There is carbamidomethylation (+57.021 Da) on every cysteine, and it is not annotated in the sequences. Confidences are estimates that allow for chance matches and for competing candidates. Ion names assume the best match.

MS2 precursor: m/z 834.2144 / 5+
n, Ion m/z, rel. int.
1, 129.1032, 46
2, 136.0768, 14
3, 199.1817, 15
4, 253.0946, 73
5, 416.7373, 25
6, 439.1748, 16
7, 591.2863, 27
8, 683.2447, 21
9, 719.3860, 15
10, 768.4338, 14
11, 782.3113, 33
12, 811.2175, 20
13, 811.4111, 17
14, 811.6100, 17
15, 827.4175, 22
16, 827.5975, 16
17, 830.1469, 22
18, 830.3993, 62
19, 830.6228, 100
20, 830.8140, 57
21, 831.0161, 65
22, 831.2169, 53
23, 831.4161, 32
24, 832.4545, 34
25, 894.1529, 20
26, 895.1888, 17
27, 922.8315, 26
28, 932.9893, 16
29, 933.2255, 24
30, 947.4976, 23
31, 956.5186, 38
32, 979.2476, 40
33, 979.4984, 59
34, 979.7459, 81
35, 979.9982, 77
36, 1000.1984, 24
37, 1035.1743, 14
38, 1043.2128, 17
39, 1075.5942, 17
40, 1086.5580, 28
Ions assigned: y5 = 591.2863, y6 +K = 719.3860, y7++ +L = 416.7373, y8 +D = 947.4976, y9 +K = 1075.5942, y24+++ = 922.8315, y25+++ +T = 956.5186, y26+++ +M = 1000.1984, y27+++ +E = 1043.2128, b2 +DH = 253.0946, b3 +W = 439.1748, b5 +DE = 683.2447, b6 +V = 782.3113, prec-NH3^5 = 830.6228, immonium Y = 136.0768
Likeliest peptide: DHWDEVKEEMTSALATMRVDYDQVKIKDLKTSNNR with an M+1 precursor, probability 0.90
Modifications: none
Elemental formula: C177H285N51O61S2
Theoretical neutral mass: 4165.0208 Da
Cleavages seen: 13 of 34
From protein: MAP kinase-activated protein kinase 3 (MAPKAPK3, Q16644)
Protein positions: 326-360
Taxon: Homo sapiens
Measured neutral mass: 4166.036 Da (M+1 peak)
Stretches of unproven order: D1-H2, D4-E5, K7-E8, S12-I26, T31-R35

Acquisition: Source species: Homo sapiens. Proteolysis: trypsin. Fragmentation: HCD.